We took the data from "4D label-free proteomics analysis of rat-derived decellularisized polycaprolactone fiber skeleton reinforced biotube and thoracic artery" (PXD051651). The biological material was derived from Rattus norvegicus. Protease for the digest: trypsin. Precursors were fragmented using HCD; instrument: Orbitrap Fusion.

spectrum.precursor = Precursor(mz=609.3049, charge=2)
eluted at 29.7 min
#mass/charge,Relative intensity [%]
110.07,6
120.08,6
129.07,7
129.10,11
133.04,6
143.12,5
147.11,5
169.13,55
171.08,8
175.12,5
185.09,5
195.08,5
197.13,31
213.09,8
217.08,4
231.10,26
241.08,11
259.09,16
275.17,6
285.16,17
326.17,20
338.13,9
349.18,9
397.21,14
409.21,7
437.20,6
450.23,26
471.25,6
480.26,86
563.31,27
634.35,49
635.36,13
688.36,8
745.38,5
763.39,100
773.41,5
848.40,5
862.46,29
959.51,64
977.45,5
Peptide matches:
1. EEPVEALTSSR [secure]
PTMs: none; Precursor mass error: +1.4 ppm; Explained intensity: 81%; Neutral mass: 1216.595 Da
Explained peaks: 763.39 = y7 | 480.26 = y9++ | 959.51 = y9 | 169.13 = int. PV-CO | 634.35 = y6 | 197.13 = int. PV | 862.46 = y8 | 563.31 = y5 | 450.23 = y4 | 231.10 = a2 | 326.17 = int. EPV | 259.09 = b2 | 397.21 = int. PVEA | 241.08 = b2-H2O | 349.18 = y3 | 338.13 = b3-H2O | 471.25 = y9-H2O++ | 437.20 = b4-H2O | 745.38 = y7-H2O | 175.12 = y1